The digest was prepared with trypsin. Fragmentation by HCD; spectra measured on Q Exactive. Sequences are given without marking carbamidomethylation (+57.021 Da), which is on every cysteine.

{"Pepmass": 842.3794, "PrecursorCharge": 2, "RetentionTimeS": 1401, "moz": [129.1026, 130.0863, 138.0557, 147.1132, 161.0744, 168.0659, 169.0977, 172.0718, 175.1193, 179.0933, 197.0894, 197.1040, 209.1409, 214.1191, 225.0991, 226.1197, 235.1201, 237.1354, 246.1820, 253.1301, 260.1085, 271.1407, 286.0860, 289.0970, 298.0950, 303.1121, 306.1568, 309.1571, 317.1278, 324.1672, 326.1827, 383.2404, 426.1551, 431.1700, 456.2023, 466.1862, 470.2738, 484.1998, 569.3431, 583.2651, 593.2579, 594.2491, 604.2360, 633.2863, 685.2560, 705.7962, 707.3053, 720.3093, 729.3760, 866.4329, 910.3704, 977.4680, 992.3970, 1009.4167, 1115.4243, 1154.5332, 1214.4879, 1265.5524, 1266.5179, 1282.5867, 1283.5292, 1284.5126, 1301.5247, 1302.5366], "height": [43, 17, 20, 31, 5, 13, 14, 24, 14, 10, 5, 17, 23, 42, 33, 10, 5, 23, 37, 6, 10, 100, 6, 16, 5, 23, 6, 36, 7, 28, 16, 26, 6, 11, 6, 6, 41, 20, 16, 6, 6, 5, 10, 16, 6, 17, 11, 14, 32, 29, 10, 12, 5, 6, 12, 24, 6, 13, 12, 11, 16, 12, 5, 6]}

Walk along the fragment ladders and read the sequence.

With m/z 842.3794 and charge 2+, the precursor has a neutral mass of 1682.744 Da.

From a start of water plus a proton (19.018), the y ions read from the C-terminal end:
y1 147.1132: +128.0954 = K
y2 246.1820: +99.0688 = V
y3 383.2404: +137.0584 = H
y4 470.2738: +87.0334 = S
y5 569.3431: +99.0693 = V
y6 729.3760: +160.0329 = C(+57.02)
y7 866.4329: +137.0569 = H
y9 1154.5332: +288.1003 = a gap, perhaps C(+57.02) + Q
y10 1282.5867: +128.0535 = Q
From the final y ion to the whole peptide (MH+): 401.16 = an unread stretch

From the N-terminus, the b series, with one proton (1.007) as its origin:
b2 214.1191: +213.1118 = a gap, perhaps G + R, or N + V
b3 271.1407: +57.0216 = G
b? 1115.4243: +844.2836 = an unread stretch
b? 1214.4879: +99.0636 = V
b? 1301.5247: +87.0368 = S
Between the last b ion and the whole peptide (MH+ - H2O): 364.22 = an unread stretch

b 271.1407 plus y 1282.5867 differs from the neutral mass plus two protons by 131.03 = M

The steps fix [213.1118 Da]GMQ[288.1003 Da]HCVSHVK, where a mass stands for residues that they leave open.

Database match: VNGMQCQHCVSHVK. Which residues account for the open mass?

- VN: calculated 213.111, observed 213.1118
- C(+57.02)Q: calculated 288.089, observed 288.1003
Total: 1682.744 Da calculated, 1682.744 Da from the precursor.

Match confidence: 99%
Fragment matches:
* 147.1132 = y1
* 246.1820 = y2
* 383.2404 = y3
* 470.2738 = y4
* 569.3431 = y5
* 729.3760 = y6
* 866.4329 = y7
* 1154.5332 = y9
* 1282.5867 = y10
* 214.1191 = b2
* 271.1407 = b3
* 1115.4243 = b9
* 1214.4879 = b10
* 1301.5247 = b11
* 129.1026 = y1-H2O
* 130.0863 = y1-NH3
* 977.4680 = y8-NH3
* 1265.5524 = y10-NH3
* 633.2863 = y10-NH3^2
* 253.1301 = b3-H2O
* 172.0718 = NG internal
* 197.1040 = SH-CO internal
* 209.1409 = HV-CO internal
* 225.0991 = SH internal
* 237.1354 = HV internal
* 260.1085 = MQ internal
* 289.0970 = QC internal
* 303.1121 = NGM internal
* 306.1568 = VSH-H2O internal
* 317.1278 = GMQ internal
* 324.1672 = VSH internal
* 426.1551 = CQH internal
* 431.1700 = NGMQ internal
* 484.1998 = HCVS internal
* 1302.5366 = b11 13C